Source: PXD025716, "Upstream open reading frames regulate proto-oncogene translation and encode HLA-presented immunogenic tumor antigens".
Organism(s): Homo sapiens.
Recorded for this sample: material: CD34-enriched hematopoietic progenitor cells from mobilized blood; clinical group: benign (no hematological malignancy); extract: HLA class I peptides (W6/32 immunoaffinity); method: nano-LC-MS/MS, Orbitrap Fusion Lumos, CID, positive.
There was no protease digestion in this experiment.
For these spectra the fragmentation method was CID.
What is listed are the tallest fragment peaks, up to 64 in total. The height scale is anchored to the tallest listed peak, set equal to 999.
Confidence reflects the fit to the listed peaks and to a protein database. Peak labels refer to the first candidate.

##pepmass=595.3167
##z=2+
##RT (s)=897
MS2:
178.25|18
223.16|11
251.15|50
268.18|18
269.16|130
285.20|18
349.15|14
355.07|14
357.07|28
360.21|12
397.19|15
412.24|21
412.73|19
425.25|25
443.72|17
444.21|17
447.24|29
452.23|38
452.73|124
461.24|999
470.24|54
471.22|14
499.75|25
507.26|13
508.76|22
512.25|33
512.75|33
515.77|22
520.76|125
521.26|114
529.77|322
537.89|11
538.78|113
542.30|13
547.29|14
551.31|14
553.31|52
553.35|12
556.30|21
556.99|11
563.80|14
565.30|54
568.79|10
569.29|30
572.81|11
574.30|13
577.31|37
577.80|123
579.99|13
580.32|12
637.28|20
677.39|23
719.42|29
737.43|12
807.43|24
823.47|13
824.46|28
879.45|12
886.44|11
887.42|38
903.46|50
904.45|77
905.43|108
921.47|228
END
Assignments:
251.15,y2-H2O
268.18,b2-NH3
269.16,y2
285.20,b2
360.21,b5++
444.21,y7-H2O++
452.23,b7-H2O++
452.73,b7-NH3++
461.24,b7++
471.22,y4
520.76,b8-H2O++
521.26,b8-NH3++
529.77,b8++
719.42,b5
887.42,y7-H2O
903.46,b7-H2O
904.45,b7-NH3
905.43,y7
921.47,b7
Peptide: KRFMRSDHL
Confidence in the match: 0.99
Mods: none | Calculated mass: 1188.6186 Da | Explained intensity: 69% | Bond coverage: 4 of 8 | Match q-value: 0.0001